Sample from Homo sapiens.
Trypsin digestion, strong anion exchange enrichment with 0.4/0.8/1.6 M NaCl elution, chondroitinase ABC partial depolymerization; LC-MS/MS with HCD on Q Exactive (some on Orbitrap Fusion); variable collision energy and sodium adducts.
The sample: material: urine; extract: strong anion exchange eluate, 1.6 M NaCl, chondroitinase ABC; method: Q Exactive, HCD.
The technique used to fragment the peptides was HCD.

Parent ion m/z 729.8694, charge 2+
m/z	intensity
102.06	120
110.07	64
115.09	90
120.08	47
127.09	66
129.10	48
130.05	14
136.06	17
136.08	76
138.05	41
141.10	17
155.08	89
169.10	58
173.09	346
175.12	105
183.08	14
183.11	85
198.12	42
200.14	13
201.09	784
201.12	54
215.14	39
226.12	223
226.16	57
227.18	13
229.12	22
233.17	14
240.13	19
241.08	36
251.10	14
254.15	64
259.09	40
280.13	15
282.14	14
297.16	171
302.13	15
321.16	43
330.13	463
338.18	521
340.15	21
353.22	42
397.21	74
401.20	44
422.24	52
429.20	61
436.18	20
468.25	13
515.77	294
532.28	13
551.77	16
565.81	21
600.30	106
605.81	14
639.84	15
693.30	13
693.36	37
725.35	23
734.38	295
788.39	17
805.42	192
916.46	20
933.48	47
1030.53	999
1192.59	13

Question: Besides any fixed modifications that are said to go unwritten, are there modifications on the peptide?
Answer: No modification to report.

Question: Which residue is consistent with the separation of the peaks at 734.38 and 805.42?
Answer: Delta = 71.04; match: alanine (A) (residue mass 71.04).

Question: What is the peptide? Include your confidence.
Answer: AEEVPQAPALDYR
Match confidence: 0.99

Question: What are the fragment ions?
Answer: 1030.53 -> y9, 201.09 -> b2, 338.18 -> y2, 330.13 -> b3, 173.09 -> a2, 734.38 -> y6, 515.77 -> y9++, 226.12 -> int(PQ), 805.42 -> y7, 297.16 -> int(PQA), 102.06 -> imm. E, 175.12 -> y1, 136.08 -> imm. Y, 397.21 -> int(PALD), 429.20 -> b4, 169.10 -> int(AP), 201.12 -> int(EV-CO), 933.48 -> y8, 401.20 -> a4, 321.16 -> y2-NH3, 353.22 -> int(APAL), 198.12 -> int(PQ-CO), 259.09 -> int(EE), 241.08 -> int(EE-H2O), 725.35 -> b7, 229.12 -> int(EV), 916.46 -> y8-NH3, 436.18 -> y3-NH3, 240.13 -> int(APA), 788.39 -> y7-NH3, 141.10 -> int(AP-CO), 302.13 -> a3, 183.08 -> b2-H2O

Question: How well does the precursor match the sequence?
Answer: Calc. m/z 729.8648, error +6.3 ppm.

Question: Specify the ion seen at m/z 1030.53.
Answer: m/z 1030.53 is due to y9, that is, the last 9 residues (PQAPALDYR), charge 1+.

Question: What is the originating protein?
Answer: Sushi repeat-containing protein SRPX2 (SRPX2, O60687), residues 42 to 54.

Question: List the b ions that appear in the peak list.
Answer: b2, b3, b4 and b7.